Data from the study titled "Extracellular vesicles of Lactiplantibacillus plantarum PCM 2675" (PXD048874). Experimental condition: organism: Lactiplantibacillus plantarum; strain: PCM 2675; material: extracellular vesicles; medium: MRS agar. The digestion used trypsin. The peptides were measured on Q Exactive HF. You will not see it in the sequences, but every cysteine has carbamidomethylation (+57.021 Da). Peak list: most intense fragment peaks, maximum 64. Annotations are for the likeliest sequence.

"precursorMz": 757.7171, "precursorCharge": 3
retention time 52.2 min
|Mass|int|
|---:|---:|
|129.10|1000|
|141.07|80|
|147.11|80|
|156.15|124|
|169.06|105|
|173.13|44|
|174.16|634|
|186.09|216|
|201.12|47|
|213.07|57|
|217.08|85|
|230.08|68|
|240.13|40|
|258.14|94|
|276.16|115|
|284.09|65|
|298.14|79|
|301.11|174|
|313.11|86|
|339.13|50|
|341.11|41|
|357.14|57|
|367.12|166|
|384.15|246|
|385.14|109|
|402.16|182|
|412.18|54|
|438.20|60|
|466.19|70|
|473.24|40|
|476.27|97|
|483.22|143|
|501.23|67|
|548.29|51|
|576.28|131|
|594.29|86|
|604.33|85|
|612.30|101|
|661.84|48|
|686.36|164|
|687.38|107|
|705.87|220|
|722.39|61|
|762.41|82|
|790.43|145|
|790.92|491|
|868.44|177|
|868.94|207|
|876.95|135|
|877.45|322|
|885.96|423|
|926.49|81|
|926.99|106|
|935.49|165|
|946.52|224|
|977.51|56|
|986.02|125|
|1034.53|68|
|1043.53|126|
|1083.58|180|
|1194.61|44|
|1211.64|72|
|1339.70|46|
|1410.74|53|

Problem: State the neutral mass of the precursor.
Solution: 2270.129 Da, i.e. (m/z − 1.00728) × 3.

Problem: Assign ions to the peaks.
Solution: y1 +K 147.11 | y2 +E 276.16 | y4 +SI 476.27 | y5 +Q 604.33 | y7 +SV 790.43 | y9 +GV 946.52 | y10 +H 1083.58 | y11 +Q 1211.64 | y12 +Q 1339.70 | y13 +A 1410.74 | y13^2 705.87 | y14^2 +L 762.41 | y15^2 +G 790.92 | y16^2 +W[Trp->Kynurenin] 885.96 | y17^2 +V 935.49 | y18^2 +T 986.02 | y19^2 +D 1043.53 | b2 +AN 186.09 | b3 +D 301.11 | b4 +T 402.16 | b5 +V 501.23 | y1-H2O 129.10 | y2-H2O 258.14 | y11-NH3 1194.61 | y12-NH3^2 661.84 | y16-H2O^2 876.95 | y16-NH3^2 877.45 | y17-H2O^2 926.49 | y17-NH3^2 926.99 | y18-NH3^2 977.51 | y19-H2O^2 1034.53 | b2-NH3 169.06 | b3-NH3 284.09 | b4-H2O 384.15 | b4-NH3 385.14 | b5-H2O 483.22 | a5 473.24 | int. TV-CO 173.13 | int. TV 201.12 | int. DT 217.08 | int. ND 230.08

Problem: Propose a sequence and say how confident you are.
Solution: ANDTVW[Trp->Kynurenin]GLAQQHGVSVQSIEK
Confidence in the match: 90%
Runners-up: none

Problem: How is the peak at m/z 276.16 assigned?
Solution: Ion y2 is the peak at m/z 276.16: the last 2 residues (EK), charge 1+.

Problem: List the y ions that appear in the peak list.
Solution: y1, y2, y4, y5, y7, y9, y10, y11, y12, y13, y14, y15, y16, y17, y18 and y19.

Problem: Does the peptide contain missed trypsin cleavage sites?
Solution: No missed sites.